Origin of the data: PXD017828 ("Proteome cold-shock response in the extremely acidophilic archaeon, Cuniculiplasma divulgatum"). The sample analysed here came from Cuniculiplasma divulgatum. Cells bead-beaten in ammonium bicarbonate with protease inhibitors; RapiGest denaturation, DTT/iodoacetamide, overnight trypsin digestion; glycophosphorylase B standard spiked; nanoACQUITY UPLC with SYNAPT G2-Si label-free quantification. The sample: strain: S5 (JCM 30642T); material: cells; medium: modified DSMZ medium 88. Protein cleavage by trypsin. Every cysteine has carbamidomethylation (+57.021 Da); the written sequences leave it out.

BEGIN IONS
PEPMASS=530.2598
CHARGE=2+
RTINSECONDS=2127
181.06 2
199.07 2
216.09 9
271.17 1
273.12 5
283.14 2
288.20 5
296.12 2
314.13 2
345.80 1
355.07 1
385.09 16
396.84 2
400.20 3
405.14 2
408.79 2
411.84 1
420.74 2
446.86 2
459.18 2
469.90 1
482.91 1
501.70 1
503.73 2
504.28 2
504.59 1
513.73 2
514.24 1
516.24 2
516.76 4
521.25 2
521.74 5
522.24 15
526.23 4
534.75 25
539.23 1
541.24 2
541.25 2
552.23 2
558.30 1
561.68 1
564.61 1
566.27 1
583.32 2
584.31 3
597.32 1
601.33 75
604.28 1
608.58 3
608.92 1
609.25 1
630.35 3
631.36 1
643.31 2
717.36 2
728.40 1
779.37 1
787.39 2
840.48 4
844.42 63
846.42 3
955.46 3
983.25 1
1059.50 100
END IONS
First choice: SQGADPSELR
How sure: 99%
Calculated mass: 1058.4993 Da
Precursor error: +5.5 ppm
Intensity explained: 68%
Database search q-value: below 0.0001
Species: Cuniculiplasma divulgatum
Precursor neutral mass: 1058.505 Da
Identified fragments: b2-NH3 at 199.07 | b2 at 216.09 | b3 at 273.12 | y2 at 288.20 | internal PSE-H2O at 296.12 | internal PSE at 314.13 | b5 at 459.18 | y4 at 504.28 | prec-H2O++ at 521.25 | prec-NH3++ at 521.74 | y5-H2O at 583.32 | y5-NH3 at 584.31 | y5 at 601.33 | y7 at 787.39 | y8 at 844.42 | y9-NH3 at 955.46 | prec at 1059.50